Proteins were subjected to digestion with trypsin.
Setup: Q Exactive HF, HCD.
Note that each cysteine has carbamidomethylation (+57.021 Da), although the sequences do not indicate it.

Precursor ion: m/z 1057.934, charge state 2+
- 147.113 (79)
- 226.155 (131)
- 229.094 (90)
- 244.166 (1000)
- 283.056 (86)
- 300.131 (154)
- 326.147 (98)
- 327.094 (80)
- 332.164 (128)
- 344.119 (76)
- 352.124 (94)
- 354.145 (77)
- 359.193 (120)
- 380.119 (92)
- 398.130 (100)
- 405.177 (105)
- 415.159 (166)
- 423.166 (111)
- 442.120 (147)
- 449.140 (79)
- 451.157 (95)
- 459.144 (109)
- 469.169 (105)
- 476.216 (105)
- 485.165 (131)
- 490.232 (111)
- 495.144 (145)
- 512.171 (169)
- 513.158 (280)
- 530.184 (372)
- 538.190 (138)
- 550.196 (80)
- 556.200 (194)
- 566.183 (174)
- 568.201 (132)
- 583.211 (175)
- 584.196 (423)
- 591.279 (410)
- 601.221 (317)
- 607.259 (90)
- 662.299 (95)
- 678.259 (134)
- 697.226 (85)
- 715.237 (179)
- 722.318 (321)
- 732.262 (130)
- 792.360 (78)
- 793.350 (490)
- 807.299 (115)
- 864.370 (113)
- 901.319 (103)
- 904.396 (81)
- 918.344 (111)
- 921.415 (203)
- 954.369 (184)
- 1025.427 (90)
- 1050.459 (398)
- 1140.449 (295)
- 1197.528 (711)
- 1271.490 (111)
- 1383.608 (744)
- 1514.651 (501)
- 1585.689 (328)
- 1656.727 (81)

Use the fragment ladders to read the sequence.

Precursor: m/z 1057.934; charge: 2+; neutral mass: 2113.853 Da.

y ladder as read from the C-terminus, with water plus a proton (19.018) as the base:
y1 147.113: +128.095 = K
y2 244.166: +97.053 = P
y3 359.193: +115.027 = D
y4 490.232: +131.039 = M
y5 591.279: +101.047 = T
y6 722.318: +131.039 = M
y7 793.350: +71.032 = A
y8 921.415: +128.065 = Q
y9 1050.459: +129.044 = E
y10 1197.528: +147.069 = F
y11 1383.608: +186.080 = W
y12 1514.651: +131.043 = M
y13 1585.689: +71.038 = A
y14 1656.727: +71.038 = A
From the final y ion to the full peptide (MH+): 458.13 = a stretch that the mass alone does not identify

Reading the b ions from the N-terminus, with a proton (1.007) as the start:
b(n) 459.144: +458.137 = a stretch that the mass alone does not identify
b(n) 530.184: +71.040 = A
b(n) 601.221: +71.037 = A
b(n) 732.262: +131.041 = M
b(n) 918.344: +186.082 = W

That gives <458.137>AAMWFEQAMTMDPK; these steps do not settle the rest.

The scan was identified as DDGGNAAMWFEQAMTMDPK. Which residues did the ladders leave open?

DDGGN weighs 458.140, for the gap of 458.137.
Whole peptide: calculated 2113.854 Da, measured 2113.853.

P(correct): 0.99
Explained peaks: 147.113: y1+, 244.166: y2+, 359.193: y3+, 490.232: y4+, 591.279: y5+, 722.318: y6+, 793.350: y7+, 921.415: y8+, 1050.459: y9+, 1197.528: y10+, 1383.608: y11+, 1514.651: y12+, 1585.689: y13+, 1656.727: y14+, 459.144: b5+, 530.184: b6+, 601.221: b7+, 732.262: b8+, 918.344: b9+, 226.155: y2-H2O+, 904.396: y8-NH3+, 327.094: b4-H2O+, 442.120: b5-NH3+, 512.171: b6-H2O+, 513.158: b6-NH3+, 583.211: b7-H2O+, 584.196: b7-NH3+, 715.237: b8-NH3+, 901.319: b9-NH3+, 229.094: int(GGN), 300.131: int(GGNA), 344.119: int(DGGN), 405.177: int(FEQ), 476.216: int(FEQA)